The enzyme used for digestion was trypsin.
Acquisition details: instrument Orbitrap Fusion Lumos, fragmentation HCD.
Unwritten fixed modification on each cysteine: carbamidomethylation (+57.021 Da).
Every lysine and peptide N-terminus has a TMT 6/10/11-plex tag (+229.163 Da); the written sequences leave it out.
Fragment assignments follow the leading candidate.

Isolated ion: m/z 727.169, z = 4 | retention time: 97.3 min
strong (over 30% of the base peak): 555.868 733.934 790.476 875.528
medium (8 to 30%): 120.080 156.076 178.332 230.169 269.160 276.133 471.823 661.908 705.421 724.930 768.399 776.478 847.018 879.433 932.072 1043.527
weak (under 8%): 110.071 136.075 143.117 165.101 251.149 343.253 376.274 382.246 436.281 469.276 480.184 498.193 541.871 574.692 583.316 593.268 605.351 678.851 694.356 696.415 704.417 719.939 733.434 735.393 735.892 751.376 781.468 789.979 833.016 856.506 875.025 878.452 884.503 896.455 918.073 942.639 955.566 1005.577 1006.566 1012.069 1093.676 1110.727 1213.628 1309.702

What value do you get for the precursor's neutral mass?
2904.647 Da, where the mass equals 4 times (m/z − 1.00728).

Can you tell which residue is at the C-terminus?
H, histidine.

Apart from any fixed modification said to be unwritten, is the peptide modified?
No, there is none to report.

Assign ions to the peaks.
110.071 H immonium | 120.080 F immonium | 156.076 y1 | 230.169 intact tag | 251.149 y2-H2O | 269.160 y2 | 276.133 FQ internal | 343.253 b1 | 382.246 y3 | 469.276 y4 | 471.823 b4(2+) | 555.868 b6(2+) | 583.316 y5 | 661.908 b8(2+) | 694.356 y6-NH3 | 696.415 b9-H2O(2+) | 705.421 b9(2+) | 724.930 b10-H2O(2+) | 733.934 b10(2+) | 751.376 y7-NH3 | 768.399 y7 | 781.468 b11-H2O(2+) | 790.476 b11(2+) | 847.018 b12(2+) | 875.528 b13(2+) | 878.452 y8-H2O | 879.433 y8-NH3 | 896.455 y8 | 932.072 b14(2+) | 942.639 b4 | 1043.527 y9 | 1110.727 b6 | 1213.628 y11

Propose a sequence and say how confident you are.
1) LIKEPAPDSGLLGLFQGQNSLLH: 99%

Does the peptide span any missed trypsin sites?
1 missed: after K3.